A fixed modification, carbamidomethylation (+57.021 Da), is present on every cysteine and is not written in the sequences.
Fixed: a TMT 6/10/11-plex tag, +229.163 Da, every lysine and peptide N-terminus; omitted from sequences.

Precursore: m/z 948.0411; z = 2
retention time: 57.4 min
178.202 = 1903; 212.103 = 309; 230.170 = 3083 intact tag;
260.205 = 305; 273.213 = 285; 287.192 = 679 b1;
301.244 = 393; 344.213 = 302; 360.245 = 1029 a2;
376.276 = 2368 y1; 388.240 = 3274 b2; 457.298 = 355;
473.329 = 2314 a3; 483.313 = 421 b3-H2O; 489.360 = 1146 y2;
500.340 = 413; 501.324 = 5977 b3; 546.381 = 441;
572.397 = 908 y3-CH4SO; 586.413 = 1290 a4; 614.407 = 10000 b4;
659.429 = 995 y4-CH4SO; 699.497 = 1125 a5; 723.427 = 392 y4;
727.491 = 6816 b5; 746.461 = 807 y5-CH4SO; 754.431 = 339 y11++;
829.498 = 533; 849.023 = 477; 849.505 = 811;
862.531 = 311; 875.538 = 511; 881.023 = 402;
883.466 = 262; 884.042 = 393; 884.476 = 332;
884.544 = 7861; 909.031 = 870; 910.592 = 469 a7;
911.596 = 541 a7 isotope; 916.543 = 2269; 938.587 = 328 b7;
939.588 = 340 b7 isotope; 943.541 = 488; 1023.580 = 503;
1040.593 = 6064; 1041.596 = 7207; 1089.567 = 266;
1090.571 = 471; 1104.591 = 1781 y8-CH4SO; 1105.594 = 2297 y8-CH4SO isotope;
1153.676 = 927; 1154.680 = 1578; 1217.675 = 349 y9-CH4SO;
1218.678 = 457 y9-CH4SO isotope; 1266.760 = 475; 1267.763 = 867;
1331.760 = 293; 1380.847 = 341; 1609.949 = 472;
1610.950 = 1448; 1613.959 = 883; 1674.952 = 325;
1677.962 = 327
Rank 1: GTILLPNM(ox)SSM(ox)LK (0.70); else GTILIPNM(ox)SSM(ox)LK (0.30)
Mass alone cannot separate the I and L versions.
Measured neutral mass: 1894.068 Da

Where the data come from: The origin of the sample is Mus musculus. Proteins were subjected to digestion with trypsin. Mass spectrometer: Orbitrap Fusion Lumos. Fragmentation method: HCD.